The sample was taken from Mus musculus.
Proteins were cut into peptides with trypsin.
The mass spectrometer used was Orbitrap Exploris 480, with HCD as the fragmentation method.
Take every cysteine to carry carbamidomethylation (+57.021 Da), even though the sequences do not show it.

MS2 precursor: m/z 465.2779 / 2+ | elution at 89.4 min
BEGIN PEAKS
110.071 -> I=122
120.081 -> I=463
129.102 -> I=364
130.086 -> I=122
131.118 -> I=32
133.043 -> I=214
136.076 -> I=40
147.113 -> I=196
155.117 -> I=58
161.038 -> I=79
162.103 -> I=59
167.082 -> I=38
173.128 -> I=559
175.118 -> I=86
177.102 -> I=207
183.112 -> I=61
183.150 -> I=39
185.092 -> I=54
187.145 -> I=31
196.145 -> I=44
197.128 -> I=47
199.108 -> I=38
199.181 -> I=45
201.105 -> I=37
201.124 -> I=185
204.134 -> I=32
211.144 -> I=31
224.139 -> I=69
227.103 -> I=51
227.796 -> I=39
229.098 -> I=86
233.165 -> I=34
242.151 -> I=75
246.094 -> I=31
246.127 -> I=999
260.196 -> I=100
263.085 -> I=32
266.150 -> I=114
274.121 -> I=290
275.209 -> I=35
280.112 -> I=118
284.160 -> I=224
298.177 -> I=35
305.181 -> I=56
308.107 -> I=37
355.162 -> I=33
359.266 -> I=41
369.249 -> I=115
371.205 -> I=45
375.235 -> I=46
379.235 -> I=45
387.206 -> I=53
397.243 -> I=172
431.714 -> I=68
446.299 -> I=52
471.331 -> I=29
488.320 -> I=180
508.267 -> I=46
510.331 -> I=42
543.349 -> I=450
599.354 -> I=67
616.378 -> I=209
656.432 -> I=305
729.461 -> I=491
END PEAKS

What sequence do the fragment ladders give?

Since the precursor at m/z 465.2779 has charge 2+, its neutral mass is 928.541 Da.

Take water plus a proton (19.018) as the start and read the y series from the C-terminus:
y1 147.113: +128.095 = K
y2 260.196: +113.083 = L/I
y3 359.266: +99.070 = V
y4 446.299: +87.033 = S
y5 543.349: +97.050 = P
y6 656.432: +113.083 = L/I
MH+ - last y ion: 273.12 = a mass that would fit C(+57.02) + L/I, or S + W

b-ion ladder, read starting at the N-terminus, from a single proton (1.007):
b2 274.121: +273.114 = a mass that would fit C(+57.02) + L/I, or S + W
b3 387.206: +113.085 = L/I

Together the steps give [273.114]LPSVLK, with each open stretch written as its mass. Read L as L or I.

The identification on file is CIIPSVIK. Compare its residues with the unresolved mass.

Gap 273.114 -> C(+57.02)I (273.115)
The whole peptide comes to 928.542 Da, against 928.541 measured.

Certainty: very strong
Fragment assignments:
m/z 147.113: y1
m/z 260.196: y2
m/z 359.266: y3
m/z 446.299: y4
m/z 543.349: y5
m/z 656.432: y6
m/z 274.121: b2
m/z 387.206: b3
m/z 129.102: y1-H2O
m/z 130.086: y1-NH3
m/z 133.043: a1
m/z 246.127: a2
m/z 266.150: int. PSV-H2O
m/z 284.160: int. PSV
m/z 298.177: int. IPS
m/z 397.243: int. IPSV